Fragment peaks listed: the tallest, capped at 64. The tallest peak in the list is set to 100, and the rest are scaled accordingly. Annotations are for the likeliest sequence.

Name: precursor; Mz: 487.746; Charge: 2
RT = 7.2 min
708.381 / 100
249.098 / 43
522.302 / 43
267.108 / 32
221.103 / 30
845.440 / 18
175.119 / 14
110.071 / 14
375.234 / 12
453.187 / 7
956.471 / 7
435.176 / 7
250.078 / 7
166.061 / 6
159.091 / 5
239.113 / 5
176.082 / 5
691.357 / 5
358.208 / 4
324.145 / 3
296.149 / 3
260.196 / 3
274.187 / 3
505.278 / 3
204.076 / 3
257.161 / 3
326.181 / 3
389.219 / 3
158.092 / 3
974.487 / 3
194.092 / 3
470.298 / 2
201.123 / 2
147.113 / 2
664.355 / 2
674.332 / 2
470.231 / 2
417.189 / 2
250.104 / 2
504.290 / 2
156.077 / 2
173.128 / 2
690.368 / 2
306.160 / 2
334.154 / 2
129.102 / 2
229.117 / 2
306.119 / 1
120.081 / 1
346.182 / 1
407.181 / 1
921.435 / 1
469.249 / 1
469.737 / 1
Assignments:
y1 175.119
y2 274.187
y3 375.234
y4 522.302
y5 708.381
y6 845.440
b2 267.108
b3 453.187
y1-NH3 158.092
y2-NH3 257.161
y3-NH3 358.208
y4-H2O 504.290
y4-NH3 505.278
y5-H2O 690.368
y5-NH3 691.357
y5-NH3^2+ 346.182
b2-H2O 249.098
b3-H2O 435.176
a2 239.113
precursor 974.487
internal-TV-CO 173.128
internal-TV 201.123
internal-HW-CO 296.149
internal-WF-CO 306.160
internal-HW 324.145
internal-WF 334.154
imm. H 110.071
imm. F 120.081
imm. W 159.091
What it could be: {"EHWFTVR": 0.99}
PTMs: none; Formula: C46H63N13O11; Calculated monoisotopic mass: 973.4770 Da; Intensity explained: 78%; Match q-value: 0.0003; Order taken from the database: none

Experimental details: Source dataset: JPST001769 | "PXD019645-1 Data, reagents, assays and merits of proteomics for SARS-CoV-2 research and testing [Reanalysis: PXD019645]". Peptides were produced with trypsin as the protease. The experiment used Orbitrap Fusion Lumos as its mass spectrometer.